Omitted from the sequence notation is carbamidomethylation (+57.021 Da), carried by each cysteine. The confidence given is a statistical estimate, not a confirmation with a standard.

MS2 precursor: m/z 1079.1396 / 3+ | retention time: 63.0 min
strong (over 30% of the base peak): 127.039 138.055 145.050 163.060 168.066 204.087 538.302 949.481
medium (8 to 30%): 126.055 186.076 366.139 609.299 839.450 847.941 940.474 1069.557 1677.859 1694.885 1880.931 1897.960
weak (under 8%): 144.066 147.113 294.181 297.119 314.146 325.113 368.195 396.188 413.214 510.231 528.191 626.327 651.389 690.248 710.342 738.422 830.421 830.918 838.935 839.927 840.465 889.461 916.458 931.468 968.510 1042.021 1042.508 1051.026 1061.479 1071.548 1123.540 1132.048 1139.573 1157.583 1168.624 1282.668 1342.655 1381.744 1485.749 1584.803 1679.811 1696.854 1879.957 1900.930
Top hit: QGQVN(HexNAc2Hex7)VTETSLPFFK (probable, 90%)
Formula: C135H215N21O69
Precursor mass error: +0.3 ppm
Share of listed intensity explained: 61%
Bonds covered: 10 of 14
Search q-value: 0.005
Source protein: glucan 1,4-alpha-glucosidase (AO090003000321, Q2ULP9)
Residues: 365-379
Organism: Aspergillus oryzae
Residues the ladder does not order: Q1-Q3, E8-T9, P12-F13
Peak labels:
HexNAc fragment oxonium: 138.055
HexNAc fragment oxonium: 144.066
y1: 147.113
HexNAc-2H2O oxonium: 168.066
HexNAc-H2O oxonium: 186.076
HexNAc oxonium: 204.087
y2: 294.181
b3-NH3: 297.119
b3: 314.146
HexHexNAc oxonium: 366.139
b4-NH3: 396.188
b4: 413.214
b5-NH3: 510.231
Hex2HexNAc oxonium: 528.191
y4: 538.302
b6-NH3: 609.299
b6: 626.327
y5: 651.389
b7-NH3: 710.342
y6: 738.422
Y0++: 847.941
Y1++: 949.481
y8: 968.510
Y2++: 1051.026
y9: 1069.557
Y3++: 1132.048
b11-H2O: 1139.573
b11: 1157.583
y10: 1168.624
y11: 1282.668
y12: 1381.744
Y0: 1694.885
Y1: 1897.960

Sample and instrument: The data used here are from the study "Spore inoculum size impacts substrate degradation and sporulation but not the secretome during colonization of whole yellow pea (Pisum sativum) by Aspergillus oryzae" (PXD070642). Organisms in this study: Lathyrus oleraceus and Aspergillus oryzae RIB40. Conditions of this sample: material: aqueous extract of colonized pea; time: 7 days; medium: whole yellow pea (solid-state fermentation). Protein cleavage by trypsin. Data acquired on Orbitrap Exploris 480.